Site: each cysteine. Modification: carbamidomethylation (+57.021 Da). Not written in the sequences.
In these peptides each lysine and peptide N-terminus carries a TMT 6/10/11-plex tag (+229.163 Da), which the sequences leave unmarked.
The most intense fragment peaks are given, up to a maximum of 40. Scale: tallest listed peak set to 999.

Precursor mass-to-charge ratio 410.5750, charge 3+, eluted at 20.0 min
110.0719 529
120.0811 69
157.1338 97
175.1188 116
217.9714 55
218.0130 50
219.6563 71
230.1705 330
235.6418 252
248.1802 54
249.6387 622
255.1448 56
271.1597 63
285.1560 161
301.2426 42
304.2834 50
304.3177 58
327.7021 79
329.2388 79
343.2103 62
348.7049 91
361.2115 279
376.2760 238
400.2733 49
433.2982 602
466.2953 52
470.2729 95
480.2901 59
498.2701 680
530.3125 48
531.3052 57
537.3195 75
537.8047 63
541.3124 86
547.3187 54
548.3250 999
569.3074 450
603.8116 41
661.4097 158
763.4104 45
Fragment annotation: 376.2760 = y1, 661.4097 = y4, 361.2115 = b1, 498.2701 = b2, 249.6387 = b2^2, 569.3074 = b3, 285.1560 = b3^2, 470.2729 = a2, 541.3124 = a3, 110.0719 = imm. H, 230.1705 = cleaved tag
Plausible peptides: {"MHAEGVK": "60%"}
Neutral mass: 1228.703 Da

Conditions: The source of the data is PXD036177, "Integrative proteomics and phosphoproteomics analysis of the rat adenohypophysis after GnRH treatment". The sample was taken from Rattus norvegicus. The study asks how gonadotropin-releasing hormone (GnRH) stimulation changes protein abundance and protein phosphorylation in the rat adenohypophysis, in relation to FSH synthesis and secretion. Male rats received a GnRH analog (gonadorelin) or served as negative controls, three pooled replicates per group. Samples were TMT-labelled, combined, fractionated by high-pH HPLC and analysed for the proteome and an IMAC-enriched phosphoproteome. Conditions of this sample: material: adenohypophysis; multiplexed conditions: negative control and GnRH (gonadorelin) treated. Digested with trypsin. The measurements used Q Exactive HF as the mass spectrometer and HCD for fragmentation.